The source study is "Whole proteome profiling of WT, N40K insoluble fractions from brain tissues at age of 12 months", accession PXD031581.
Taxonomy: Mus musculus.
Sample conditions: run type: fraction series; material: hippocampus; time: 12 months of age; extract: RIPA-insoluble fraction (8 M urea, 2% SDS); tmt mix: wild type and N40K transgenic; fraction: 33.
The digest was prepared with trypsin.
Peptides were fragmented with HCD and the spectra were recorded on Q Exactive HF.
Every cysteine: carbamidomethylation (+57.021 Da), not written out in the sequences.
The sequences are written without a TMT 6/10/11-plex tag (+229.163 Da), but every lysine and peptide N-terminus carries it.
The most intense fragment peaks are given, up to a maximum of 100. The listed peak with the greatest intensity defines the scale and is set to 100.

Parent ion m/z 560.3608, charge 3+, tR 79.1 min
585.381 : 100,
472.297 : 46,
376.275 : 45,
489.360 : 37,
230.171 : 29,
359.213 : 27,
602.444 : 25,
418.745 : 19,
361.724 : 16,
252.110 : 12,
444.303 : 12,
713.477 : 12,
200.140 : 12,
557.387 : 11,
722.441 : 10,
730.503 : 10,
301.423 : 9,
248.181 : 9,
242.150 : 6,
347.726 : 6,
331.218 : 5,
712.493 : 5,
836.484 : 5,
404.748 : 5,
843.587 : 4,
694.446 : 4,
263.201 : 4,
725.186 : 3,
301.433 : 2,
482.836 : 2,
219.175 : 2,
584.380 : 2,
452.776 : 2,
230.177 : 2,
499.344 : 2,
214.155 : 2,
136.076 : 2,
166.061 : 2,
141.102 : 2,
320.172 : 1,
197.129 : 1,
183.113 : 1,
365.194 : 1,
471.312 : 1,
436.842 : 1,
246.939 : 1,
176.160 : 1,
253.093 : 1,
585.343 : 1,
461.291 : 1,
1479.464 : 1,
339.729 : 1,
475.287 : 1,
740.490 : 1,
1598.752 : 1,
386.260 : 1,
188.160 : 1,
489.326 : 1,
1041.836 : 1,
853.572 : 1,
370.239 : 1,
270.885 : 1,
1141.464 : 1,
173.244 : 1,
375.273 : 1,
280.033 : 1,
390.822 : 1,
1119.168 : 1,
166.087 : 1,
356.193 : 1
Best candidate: EILHNIQLLK
Conf.: confident, 99%
Could also be: none close
Chemical formula: C72[13C]8H137N17[15N]2O19
Calculated monoisotopic mass: 1678.0547 Da
Cleavages seen: 9 of 9
Protein match: Progesterone immunomodulatory binding factor 1 (Pibf1, E9Q6K3)
Taxon: Mus musculus
Precursor neutral mass: 1678.061 Da
Order taken from the database: none
Annotated peaks:
int(IQ-CO)	214.155
tag ion	230.171
int(IQ)	242.150
int(HN)	252.110
a1	331.218
int(NIQ)	356.193
b1	359.213
b4^2+	361.724
int(LHN)	365.194
y1	376.275
b5^2+	418.745
a2	444.303
b2	472.297
b6^2+	475.287
y2	489.360
a3	557.387
b3	585.381
y3	602.444
a4	694.446
y4-H2O	712.493
y4-NH3	713.477
b4	722.441
y4	730.503
b5	836.484
y5	843.587